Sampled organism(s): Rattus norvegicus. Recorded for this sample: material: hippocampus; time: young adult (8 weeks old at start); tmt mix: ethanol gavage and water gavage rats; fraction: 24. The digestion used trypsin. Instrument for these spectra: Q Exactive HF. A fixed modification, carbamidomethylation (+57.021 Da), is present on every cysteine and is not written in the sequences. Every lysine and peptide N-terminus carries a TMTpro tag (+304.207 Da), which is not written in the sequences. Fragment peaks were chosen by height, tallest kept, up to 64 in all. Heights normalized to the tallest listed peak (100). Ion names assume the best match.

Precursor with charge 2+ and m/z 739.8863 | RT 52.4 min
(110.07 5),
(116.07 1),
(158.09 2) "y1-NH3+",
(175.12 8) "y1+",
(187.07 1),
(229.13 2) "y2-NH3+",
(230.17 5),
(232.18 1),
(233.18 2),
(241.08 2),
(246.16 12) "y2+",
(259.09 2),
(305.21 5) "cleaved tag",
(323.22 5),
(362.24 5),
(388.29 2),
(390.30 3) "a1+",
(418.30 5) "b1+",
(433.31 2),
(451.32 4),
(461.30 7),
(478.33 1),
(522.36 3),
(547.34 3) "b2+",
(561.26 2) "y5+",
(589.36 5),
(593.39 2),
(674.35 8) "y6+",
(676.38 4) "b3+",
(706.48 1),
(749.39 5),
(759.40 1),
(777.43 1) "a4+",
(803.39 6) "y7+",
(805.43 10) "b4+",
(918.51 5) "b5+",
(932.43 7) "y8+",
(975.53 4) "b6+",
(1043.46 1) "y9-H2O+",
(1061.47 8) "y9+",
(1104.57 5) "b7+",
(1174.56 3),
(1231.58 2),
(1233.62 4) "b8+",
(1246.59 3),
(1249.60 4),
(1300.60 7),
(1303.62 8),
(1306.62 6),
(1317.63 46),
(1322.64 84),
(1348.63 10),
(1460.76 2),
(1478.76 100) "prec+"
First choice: IEEELGEEAR [99%]
Modified residues: only the fixed ones | Chemical formula: C56[13C]7H104N14[15N]2O24 | Intensity explained: 47% | Cleavages seen: 9 of 9 | Protein: Gamma-enolase (Eno2, P07323) | Protein positions: 413-422 | Measured neutral mass: 1477.758 Da